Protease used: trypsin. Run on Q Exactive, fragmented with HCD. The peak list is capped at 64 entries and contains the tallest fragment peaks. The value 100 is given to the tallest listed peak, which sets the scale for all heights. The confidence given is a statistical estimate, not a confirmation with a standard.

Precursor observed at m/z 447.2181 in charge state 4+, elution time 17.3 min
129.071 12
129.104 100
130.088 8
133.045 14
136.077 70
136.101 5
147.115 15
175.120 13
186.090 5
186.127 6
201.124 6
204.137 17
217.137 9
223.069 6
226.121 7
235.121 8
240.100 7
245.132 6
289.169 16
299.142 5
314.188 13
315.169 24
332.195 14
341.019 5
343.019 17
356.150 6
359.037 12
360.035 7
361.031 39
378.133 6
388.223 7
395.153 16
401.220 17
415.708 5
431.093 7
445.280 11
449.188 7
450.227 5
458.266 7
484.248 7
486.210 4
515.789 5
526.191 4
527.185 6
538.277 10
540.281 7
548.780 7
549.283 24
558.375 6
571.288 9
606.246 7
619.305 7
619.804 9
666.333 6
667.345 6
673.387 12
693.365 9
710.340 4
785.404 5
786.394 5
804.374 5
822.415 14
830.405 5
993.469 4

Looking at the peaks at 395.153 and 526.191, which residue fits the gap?
Observed 131.038, residue mass 131.040, matched to methionine (M).

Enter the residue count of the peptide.
A total of 15 residues.

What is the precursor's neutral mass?
From (m/z − 1.00728) × 4 we get 1784.843 Da.

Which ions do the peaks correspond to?
y1+ +K at 147.115, y2+ +G at 204.137, y3+ +Q at 332.195, y4+ +I at 445.280, y5+ +L at 558.375, y6+ +D at 673.387, y8++ +NK at 458.266, y9++ +D at 515.789, b3+ +C(+57.02)PH at 395.153, b4+ +M at 526.191, y1-H2O+ at 129.104, y1-NH3+ at 130.088, y2-H2O+ at 186.127, y3-NH3+ at 315.169, y10-H2O++ at 571.288, a1+ at 133.045

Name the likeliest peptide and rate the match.
C(+57.02)PHMTEDNKDLIQGK (high)